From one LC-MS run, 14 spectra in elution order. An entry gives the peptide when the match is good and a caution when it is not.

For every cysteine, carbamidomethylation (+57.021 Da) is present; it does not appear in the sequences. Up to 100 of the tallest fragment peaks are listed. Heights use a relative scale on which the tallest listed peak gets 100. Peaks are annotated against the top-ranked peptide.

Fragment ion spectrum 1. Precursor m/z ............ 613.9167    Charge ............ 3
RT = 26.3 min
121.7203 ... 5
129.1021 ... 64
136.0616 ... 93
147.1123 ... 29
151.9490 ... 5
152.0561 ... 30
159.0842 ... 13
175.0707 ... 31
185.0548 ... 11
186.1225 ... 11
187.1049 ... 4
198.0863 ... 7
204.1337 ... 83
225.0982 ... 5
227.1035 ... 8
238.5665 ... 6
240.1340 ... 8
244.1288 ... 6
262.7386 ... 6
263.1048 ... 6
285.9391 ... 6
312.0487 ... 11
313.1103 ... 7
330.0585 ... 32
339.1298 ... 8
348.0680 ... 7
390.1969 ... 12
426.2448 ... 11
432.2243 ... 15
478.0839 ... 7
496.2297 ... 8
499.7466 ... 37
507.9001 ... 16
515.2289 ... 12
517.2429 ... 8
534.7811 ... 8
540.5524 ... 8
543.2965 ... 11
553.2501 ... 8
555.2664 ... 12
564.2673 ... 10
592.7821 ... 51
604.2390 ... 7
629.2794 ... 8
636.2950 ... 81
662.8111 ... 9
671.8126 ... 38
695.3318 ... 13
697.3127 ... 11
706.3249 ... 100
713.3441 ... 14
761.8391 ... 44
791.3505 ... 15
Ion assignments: y1-18 at 129.1021; y1 at 147.1123; a2 at 175.0707; b2-18 at 185.0548; y2-18 at 186.1225; y2-17 at 187.1049; y2 at 204.1337; internal-PE at 227.1035; b3-18 at 313.1103; y4 at 390.1969; y9^2 at 499.7466; y10-18^2 at 555.2664; y10^2 at 564.2673; y11^2 at 592.7821; y12^2 at 636.2950; y13-18^2 at 662.8111; y13^2 at 671.8126; y7-18 at 695.3318; y14-98^2 at 706.3249; y7 at 713.3441
Peptide: DSQS[Phospho]ASGEERPPEADGK (0.75); DS[Phospho]QSASGEERPPEADGK (0.25)
Positional isomers that this scan does not fully resolve.
Taxon: Homo sapiens

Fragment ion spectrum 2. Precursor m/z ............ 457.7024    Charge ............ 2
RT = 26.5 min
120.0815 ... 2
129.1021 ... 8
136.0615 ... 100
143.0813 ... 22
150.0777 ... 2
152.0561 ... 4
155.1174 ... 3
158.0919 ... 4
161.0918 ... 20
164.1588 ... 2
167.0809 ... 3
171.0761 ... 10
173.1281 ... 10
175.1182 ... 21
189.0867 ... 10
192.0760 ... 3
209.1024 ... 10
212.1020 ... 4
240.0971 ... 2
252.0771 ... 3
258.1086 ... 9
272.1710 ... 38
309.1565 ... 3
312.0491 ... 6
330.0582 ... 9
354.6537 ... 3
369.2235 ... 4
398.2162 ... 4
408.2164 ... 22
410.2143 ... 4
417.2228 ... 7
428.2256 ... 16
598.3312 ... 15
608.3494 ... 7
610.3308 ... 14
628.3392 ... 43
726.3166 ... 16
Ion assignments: y1-17 at 158.0919; a2 at 161.0918; b2-18 at 171.0761; y1 at 175.1182; b2 at 189.0867; b3-18 at 258.1086; y2 at 272.1710; y6-18^2 at 354.6537; y4-98 at 428.2256; y6-98 at 628.3392; y6 at 726.3166
Peptide: STSLSS[Phospho]PR (0.85); STSLS[Phospho]SPR (0.10)
Positional isomers that this scan does not fully resolve.
Molecular formula: C33H60N11O17P
Precursor error: -0.4 ppm
Bonds covered: 3 of 7
Taxon: Homo sapiens

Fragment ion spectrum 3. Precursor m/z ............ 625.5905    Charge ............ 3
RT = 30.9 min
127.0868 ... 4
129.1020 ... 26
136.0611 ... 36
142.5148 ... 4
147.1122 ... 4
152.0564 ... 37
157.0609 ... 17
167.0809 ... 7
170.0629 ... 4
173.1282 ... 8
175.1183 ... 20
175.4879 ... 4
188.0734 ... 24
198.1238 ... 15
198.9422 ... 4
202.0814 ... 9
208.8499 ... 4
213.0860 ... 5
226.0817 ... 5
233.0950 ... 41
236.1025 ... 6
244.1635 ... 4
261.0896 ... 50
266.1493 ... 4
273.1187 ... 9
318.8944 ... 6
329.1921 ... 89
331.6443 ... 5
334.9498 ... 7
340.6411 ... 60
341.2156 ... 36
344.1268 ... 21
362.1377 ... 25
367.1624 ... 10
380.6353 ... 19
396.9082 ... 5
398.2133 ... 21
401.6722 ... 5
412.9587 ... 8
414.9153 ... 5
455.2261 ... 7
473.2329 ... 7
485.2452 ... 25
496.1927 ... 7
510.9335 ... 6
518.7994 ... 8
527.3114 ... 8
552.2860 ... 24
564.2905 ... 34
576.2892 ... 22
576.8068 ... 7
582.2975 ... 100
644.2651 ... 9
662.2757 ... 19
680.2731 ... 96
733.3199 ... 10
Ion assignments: y1 at 175.1183; internal-SN at 202.0814; a2 at 233.0950; b2 at 261.0896; internal-SNA at 273.1187; y3 at 329.1921; y6^2 at 340.6411; b3-18 at 344.1268; b3 at 362.1377; y4-98 at 398.2133; y5-98 at 485.2452; y4 at 496.1927; y6-98 at 582.2975; b6-18 at 644.2651; b6 at 662.2757; y6 at 680.2731; b7 at 733.3199
Peptide: METVSNASSSSNPSS[Phospho]PGR (0.98)
Molecular formula: C69H116N23O34PS
Precursor error: -0.9 ppm
Bonds covered: 8 of 17
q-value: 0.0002
Taxon: Homo sapiens

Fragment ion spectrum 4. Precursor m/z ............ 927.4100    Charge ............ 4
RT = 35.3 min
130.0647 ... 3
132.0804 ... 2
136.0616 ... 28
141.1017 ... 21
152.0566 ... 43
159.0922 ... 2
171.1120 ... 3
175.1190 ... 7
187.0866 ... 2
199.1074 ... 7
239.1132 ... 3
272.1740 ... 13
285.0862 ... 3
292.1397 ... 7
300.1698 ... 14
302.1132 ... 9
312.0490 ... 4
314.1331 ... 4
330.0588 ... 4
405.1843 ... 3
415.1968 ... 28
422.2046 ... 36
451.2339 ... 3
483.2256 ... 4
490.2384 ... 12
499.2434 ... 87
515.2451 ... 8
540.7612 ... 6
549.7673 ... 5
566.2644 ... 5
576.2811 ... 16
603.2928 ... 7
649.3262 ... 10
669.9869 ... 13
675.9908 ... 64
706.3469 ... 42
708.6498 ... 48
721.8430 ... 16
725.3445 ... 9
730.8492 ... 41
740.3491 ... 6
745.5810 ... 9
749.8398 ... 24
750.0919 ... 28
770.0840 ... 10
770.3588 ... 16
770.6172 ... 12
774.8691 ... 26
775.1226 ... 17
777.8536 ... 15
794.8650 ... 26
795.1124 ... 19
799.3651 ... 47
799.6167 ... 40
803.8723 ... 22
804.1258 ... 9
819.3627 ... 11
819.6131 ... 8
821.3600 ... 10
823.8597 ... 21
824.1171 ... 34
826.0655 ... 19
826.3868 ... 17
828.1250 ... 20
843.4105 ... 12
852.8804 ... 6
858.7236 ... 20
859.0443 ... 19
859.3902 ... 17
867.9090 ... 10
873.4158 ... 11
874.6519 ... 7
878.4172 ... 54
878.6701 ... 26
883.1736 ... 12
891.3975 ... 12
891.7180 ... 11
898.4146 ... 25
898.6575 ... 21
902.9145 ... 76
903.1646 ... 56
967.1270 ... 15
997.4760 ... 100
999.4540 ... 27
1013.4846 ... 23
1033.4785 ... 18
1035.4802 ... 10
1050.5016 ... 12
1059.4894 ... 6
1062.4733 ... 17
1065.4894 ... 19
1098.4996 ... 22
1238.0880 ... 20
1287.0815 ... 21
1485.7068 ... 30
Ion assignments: immonium W at 159.0922; y1 at 175.1190; a2 at 272.1740; internal-PGH at 292.1397; b2 at 300.1698; internal-DPT at 314.1331; b3 at 415.1968; y9^2 at 422.2046; y11-18^2 at 490.2384; y11^2 at 499.2434; y12-98^2 at 540.7612; y13-98^2 at 576.2811; y7 at 649.3262; y8 at 706.3469; y22^3 at 708.6498; y16-98^2 at 721.8430; y17^2 at 821.3600; y34^4 at 823.8597; y34^4 iso1 at 824.1171; y9-17 at 826.3868; y9 at 843.4105; p-98^4 at 902.9145; p-98^4 iso1 at 903.1646; y11 at 997.4760; y22-98^2 at 1013.4846; b9 at 1035.4802; y22^2 at 1062.4733; b15-98 at 1485.7068
Peptide: IWDPTPSHTPAGAAT[Phospho]PGRGDTPGHAT[Phospho]PGHGGATSSAR (0.35); IWDPTPSHT[Phospho]PAGAATPGRGDTPGHAT[Phospho]PGHGGATSSAR (0.15); IWDPT[Phospho]PSHTPAGAATPGRGDTPGHAT[Phospho]PGHGGATSSAR (0.15); IWDPTPSHTPAGAAT[Phospho]PGRGDT[Phospho]PGHATPGHGGATSSAR (0.10)
Positional isomers that this scan does not fully resolve.

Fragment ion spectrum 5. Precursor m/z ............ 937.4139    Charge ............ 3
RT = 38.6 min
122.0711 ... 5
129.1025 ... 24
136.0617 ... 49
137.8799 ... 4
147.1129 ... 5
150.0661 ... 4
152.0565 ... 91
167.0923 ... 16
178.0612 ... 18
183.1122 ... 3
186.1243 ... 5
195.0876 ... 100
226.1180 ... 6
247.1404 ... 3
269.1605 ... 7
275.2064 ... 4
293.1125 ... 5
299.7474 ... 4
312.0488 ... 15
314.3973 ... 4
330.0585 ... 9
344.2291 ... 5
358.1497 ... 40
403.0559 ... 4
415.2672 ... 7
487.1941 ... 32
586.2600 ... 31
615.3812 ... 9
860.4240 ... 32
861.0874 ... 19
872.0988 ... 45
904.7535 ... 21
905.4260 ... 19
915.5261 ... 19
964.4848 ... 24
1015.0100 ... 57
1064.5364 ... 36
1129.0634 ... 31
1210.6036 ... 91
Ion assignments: y1-18 at 129.1025; y1 at 147.1129; a2 at 167.0923; b2 at 195.0876; y2 at 275.2064; y3-98 at 344.2291; b3 at 358.1497; y4-98 at 415.2672; b4 at 487.1941; b5 at 586.2600; y6-98 at 615.3812; p-98^3 at 904.7535; y10-98 at 915.5261
Peptide: GHYEVTGS[Phospho]DDETGKLQGSGVSLAS[Phospho]KK (0.30); GHYEVT[Phospho]GSDDETGKLQGSGVSLAS[Phospho]KK (0.20); GHYEVTGSDDET[Phospho]GKLQGSGVSLAS[Phospho]KK (0.15); GHYEVTGS[Phospho]DDETGKLQGSGVS[Phospho]LASKK (0.05)
Positional isomers that this scan does not fully resolve.

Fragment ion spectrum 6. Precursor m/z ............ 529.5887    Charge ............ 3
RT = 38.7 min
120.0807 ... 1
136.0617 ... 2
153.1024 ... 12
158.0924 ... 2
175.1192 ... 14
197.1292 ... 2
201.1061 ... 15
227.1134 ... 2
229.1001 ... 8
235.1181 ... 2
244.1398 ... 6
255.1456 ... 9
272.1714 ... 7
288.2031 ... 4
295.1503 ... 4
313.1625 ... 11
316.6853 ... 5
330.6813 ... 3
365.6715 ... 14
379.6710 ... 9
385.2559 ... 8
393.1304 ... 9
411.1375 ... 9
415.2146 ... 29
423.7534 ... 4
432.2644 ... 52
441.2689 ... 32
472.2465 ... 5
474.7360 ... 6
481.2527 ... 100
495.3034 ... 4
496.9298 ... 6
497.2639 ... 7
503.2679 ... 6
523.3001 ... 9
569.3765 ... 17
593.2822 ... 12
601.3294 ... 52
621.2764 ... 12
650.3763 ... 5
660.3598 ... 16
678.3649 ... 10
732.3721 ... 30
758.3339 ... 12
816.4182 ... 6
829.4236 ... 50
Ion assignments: y1-17 at 158.0924; y1 at 175.1192; internal-PM-28 at 201.1061; b2-17 at 227.1134; internal-PM at 229.1001; internal-HP at 235.1181; b2 at 244.1398; y2-17 at 255.1456; y2 at 272.1714; b3-98 at 313.1625; b6-98^2 at 330.6813; b6^2 at 379.6710; y3 at 385.2559; b3-18 at 393.1304; b3 at 411.1375; y7^2 at 415.2146; y8-18^2 at 474.7360; p-98^3 at 496.9298; p-98^3 iso1 at 497.2639; b5-98 at 523.3001; a5 at 593.2822; y5 at 601.3294; b5 at 621.2764; b6-98 at 660.3598; y6 at 732.3721; b6 at 758.3339; y7 at 829.4236
Peptide: SRS[Phospho]PLHPMSEIPR (0.99)
Molecular formula: C64H108N21O22PS
Precursor error: +0.4 ppm
Bonds covered: 9 of 12
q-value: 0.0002
Taxon: Homo sapiens

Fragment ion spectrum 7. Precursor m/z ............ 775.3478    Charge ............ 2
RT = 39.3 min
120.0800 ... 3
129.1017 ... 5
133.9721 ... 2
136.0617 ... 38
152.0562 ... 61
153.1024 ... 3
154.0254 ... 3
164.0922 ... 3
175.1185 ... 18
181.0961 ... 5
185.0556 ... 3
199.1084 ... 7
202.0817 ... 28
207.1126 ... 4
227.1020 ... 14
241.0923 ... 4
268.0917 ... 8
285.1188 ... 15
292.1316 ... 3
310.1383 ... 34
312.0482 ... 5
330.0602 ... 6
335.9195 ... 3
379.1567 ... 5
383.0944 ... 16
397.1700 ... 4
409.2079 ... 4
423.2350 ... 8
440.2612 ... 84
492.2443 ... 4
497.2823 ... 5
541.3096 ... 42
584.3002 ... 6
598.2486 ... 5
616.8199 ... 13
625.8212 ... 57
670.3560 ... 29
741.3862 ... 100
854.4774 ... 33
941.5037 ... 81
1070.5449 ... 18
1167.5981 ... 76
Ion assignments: y1 at 175.1185; internal-TP-18 at 181.0961; b2-17 at 185.0556; internal-TP at 199.1084; b2 at 202.0817; internal-PE at 227.1020; b3-98 at 285.1188; b3 at 383.0944; y4-17 at 423.2350; y4 at 440.2612; y5 at 541.3096; y11^2 at 584.3002; b6-98 at 598.2486; y12-98^2 at 625.8212; y6 at 670.3560; y7 at 741.3862; y8 at 854.4774; y9 at 941.5037; y10 at 1070.5449; y11 at 1167.5981
Peptide: SNT[Phospho]PESIAETPPAR (0.99)
Molecular formula: C61H101N18O27P
Precursor error: -0.7 ppm
Bonds covered: 10 of 13
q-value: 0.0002
Taxon: Homo sapiens

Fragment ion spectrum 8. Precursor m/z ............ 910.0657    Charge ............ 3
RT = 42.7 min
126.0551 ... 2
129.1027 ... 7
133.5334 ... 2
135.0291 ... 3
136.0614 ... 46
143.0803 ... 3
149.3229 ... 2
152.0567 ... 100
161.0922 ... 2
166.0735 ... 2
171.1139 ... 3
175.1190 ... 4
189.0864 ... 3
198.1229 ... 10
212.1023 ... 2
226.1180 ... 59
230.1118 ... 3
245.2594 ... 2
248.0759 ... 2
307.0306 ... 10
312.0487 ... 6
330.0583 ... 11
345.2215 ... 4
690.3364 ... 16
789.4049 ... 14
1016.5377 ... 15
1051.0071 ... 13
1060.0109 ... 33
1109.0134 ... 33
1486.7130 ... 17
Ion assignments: a2 at 161.0922; y1 at 175.1190; b2 at 189.0864; y3 at 345.2215; y6 at 690.3364; y7 at 789.4049; y9 at 1016.5377; y21-98^2 at 1109.0134; y14 at 1486.7130
Peptide: STPQPPS[Phospho]GKTT[Phospho]PNSGDVQVTEDAVR (0.40); STPQPPSGKT[Phospho]T[Phospho]PNSGDVQVTEDAVR (0.15); STPQPPSGKTT[Phospho]PNS[Phospho]GDVQVTEDAVR (0.10); STPQPPS[Phospho]GKT[Phospho]TPNSGDVQVTEDAVR (0.10)
Positional isomers that this scan does not fully resolve.

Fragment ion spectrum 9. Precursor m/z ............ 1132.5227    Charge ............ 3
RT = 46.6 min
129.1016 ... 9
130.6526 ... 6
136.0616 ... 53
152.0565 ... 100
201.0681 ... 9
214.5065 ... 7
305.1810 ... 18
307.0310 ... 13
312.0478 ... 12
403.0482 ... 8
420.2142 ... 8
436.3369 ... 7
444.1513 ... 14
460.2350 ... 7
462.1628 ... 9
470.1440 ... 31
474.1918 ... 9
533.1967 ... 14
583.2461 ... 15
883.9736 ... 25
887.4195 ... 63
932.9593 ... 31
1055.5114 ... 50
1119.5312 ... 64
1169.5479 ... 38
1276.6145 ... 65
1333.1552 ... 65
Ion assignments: y1-18 at 129.1016; y3 at 305.1810; y4 at 420.2142; b5-18 at 444.1513; b5 at 462.1628; b6 at 533.1967; internal-PNANAD at 583.2461; y9 at 887.4195; y11 at 1055.5114
Peptide: MGGTDAVITNVSGSVSSAGRPASAS[Phospho]PAPNANADGTK (0.30); MGGTDAVITNVSGSVSSAGRPAS[Phospho]ASPAPNANADGTK (0.05); MGGTDAVITNVSGSVS[Phospho]SAGRPASASPAPNANADGTK (0.05)
Positional isomers that this scan does not fully resolve.

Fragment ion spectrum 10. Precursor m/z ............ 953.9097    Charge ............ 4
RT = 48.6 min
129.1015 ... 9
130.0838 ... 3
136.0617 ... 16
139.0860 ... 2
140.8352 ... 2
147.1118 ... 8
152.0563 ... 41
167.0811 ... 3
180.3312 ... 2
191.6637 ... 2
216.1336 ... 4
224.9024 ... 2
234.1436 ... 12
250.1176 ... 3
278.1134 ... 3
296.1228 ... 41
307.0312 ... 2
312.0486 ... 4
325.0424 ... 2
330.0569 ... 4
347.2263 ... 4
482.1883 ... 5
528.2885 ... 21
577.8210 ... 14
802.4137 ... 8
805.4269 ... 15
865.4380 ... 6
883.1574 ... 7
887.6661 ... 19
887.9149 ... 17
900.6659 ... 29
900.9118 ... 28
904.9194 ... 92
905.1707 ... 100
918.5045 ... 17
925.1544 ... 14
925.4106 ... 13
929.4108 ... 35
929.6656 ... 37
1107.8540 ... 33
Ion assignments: y1-18 at 129.1015; y1-17 at 130.0838; y1 at 147.1118; b2-98 at 167.0811; y2-18 at 216.1336; y2 at 234.1436; b3-98 at 296.1228; y3 at 347.2263; b5-98 at 482.1883; y9^2 at 528.2885; y10^2 at 577.8210; y7 at 805.4269; y8 at 918.5045; p-98^4 at 929.4108; p-98^4 iso1 at 929.6656
Peptide: S[Phospho]PEGEQEDRPGLHAYEKEDS[Phospho]DEVHLEELSLSK (0.55); S[Phospho]PEGEQEDRPGLHAY[Phospho]EKEDSDEVHLEELSLSK (0.30)
Positional isomers that this scan does not fully resolve.
Taxon: Homo sapiens

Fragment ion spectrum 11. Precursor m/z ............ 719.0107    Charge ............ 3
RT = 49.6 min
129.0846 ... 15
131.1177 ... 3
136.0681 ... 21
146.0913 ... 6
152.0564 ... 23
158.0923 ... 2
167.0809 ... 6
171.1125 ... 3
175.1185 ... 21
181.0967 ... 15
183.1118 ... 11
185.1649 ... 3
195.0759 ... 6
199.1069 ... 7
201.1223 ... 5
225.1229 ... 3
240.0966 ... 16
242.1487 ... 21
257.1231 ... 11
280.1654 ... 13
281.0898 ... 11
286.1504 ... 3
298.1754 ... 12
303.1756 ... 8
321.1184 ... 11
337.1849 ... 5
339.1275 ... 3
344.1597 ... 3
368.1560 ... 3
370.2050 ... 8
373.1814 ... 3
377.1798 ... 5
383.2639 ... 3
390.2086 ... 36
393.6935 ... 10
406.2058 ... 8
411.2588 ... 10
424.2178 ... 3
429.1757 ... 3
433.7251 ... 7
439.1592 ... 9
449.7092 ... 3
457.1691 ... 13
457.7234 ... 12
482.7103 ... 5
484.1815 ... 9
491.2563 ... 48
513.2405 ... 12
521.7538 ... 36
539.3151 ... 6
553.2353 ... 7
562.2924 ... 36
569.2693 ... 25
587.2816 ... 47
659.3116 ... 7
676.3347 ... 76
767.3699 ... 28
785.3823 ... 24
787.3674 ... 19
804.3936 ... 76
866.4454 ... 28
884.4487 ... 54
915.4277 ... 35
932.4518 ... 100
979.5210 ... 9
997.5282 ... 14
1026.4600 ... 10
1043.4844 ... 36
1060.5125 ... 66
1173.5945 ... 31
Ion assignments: y1-17 at 158.0923; internal-PT-28 at 171.1125; y1 at 175.1185; internal-PT-18 at 181.0967; b2-18 at 183.1118; internal-PT at 199.1069; b2 at 201.1223; internal-IQ at 242.1487; internal-QQ at 257.1231; b3-18 at 280.1654; y2-17 at 286.1504; b3 at 298.1754; y2 at 303.1756; b4-18 at 337.1849; internal-IQQ at 370.2050; y3-17 at 373.1814; y3 at 390.2086; y7-18^2 at 393.6935; internal-PTVI at 411.2588; b5-98 at 424.2178; y8-18^2 at 457.7234; y4 at 491.2563; y9-18^2 at 521.7538; internal-PTVIQ at 539.3151; y5 at 562.2924; b6-98 at 587.2816; y6-17 at 659.3116; y6 at 676.3347; b8-98 at 785.3823; y7-17 at 787.3674; y7 at 804.3936; b9-98 at 884.4487; y8-17 at 915.4277; y8 at 932.4518; b10-98 at 997.5282; y9-17 at 1043.4844; y9 at 1060.5125; y10 at 1173.5945
Peptide: LSPGS[Phospho]YPTVIQQQNATSQR (0.55); LS[Phospho]PGSYPTVIQQQNATSQR (0.30); LSPGSYPT[Phospho]VIQQQNATSQR (0.15)
Positional isomers that this scan does not fully resolve.
Taxon: Homo sapiens

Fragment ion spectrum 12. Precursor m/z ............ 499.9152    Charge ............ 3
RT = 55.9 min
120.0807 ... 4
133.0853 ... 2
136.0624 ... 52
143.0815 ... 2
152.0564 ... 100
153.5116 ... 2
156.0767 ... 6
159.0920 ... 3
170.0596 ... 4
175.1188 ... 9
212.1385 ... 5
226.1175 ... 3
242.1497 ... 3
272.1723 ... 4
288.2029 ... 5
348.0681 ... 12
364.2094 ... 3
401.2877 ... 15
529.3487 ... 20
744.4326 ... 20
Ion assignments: y1 at 175.1188; y2 at 288.2029; y6-17^2 at 364.2094; y3 at 401.2877; y4 at 529.3487; y6 at 744.4326
Peptide: S[Phospho]TVAESVSQQILR (0.35); STVAES[Phospho]VSQQILR (0.30); ST[Phospho]VAESVSQQILR (0.25)
Positional isomers that this scan does not fully resolve.
Taxon: Homo sapiens

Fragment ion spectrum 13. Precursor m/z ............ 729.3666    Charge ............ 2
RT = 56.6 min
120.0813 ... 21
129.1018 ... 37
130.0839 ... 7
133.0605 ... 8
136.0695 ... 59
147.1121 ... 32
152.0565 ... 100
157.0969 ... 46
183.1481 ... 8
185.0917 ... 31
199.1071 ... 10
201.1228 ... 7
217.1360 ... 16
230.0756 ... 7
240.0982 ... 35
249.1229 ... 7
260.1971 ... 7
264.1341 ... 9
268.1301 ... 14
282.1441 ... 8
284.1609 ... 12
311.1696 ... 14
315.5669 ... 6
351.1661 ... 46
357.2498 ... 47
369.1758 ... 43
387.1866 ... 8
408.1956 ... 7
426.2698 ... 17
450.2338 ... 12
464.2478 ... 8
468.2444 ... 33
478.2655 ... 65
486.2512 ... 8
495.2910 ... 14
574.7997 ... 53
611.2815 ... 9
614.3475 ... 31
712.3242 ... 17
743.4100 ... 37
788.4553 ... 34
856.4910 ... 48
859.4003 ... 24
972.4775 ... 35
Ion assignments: immonium F at 120.0813; y1-18 at 129.1018; y1-17 at 130.0839; y1 at 147.1121; a2 at 157.0969; b2 at 185.0917; y2 at 260.1971; b3-18 at 268.1301; y3 at 357.2498; b4-18 at 369.1758; b4 at 387.1866; y4-98 at 426.2698; b5-18 at 468.2444; b5 at 486.2512; y5 at 611.2815; y6-98 at 614.3475; y6 at 712.3242; y7 at 859.4003; y8 at 972.4775
Peptide: SPTTVLFTSS[Phospho]PIK (0.95)
Molecular formula: C63H105N14O23P
Precursor error: -1.9 ppm
Bonds covered: 9 of 12
Taxon: Homo sapiens

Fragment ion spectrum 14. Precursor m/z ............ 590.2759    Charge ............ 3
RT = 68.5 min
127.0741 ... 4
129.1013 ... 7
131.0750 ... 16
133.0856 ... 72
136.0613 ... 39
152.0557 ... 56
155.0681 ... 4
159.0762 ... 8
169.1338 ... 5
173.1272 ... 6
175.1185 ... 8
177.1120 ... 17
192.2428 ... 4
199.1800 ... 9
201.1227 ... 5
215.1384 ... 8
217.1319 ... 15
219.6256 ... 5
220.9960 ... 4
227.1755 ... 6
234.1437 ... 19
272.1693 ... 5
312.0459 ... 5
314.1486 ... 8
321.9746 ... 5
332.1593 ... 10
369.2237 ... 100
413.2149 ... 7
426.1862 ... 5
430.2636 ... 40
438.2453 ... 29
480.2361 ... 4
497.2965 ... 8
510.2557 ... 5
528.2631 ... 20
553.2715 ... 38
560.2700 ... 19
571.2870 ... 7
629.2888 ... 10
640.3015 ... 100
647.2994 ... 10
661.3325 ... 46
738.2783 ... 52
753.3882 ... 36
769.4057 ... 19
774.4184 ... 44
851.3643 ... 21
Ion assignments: b2 at 159.0762; internal-SL-28 at 173.1272; y1 at 175.1185; internal-LL-28 at 199.1800; internal-SL at 201.1227; y4-98^2 at 219.6256; internal-LL at 227.1755; y2 at 272.1693; internal-SPF-18 at 314.1486; internal-SPF at 332.1593; y3 at 369.2237; y7^2 at 426.1862; y4-98 at 438.2453; y5-98 at 553.2715; internal-PFSVE at 560.2700; b6-18 at 571.2870; y11^2 at 640.3015; internal-PFSVES at 647.2994; y6 at 738.2783; y7-98 at 753.3882; y7 at 851.3643
Peptide: ASPFSVESLLSDS[Phospho]PPR (0.99)
Molecular formula: C74H118N19O29P
Precursor error: -1.2 ppm
Bonds covered: 7 of 15
Taxon: Homo sapiens

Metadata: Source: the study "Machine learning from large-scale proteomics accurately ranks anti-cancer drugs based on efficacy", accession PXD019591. The material is from Homo sapiens. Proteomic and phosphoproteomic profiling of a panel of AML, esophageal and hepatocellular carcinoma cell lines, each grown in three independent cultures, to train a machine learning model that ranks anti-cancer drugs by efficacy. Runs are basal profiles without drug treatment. Recorded for this sample: material: cancer cell line. Digested with trypsin. Spectra from Q Exactive Plus.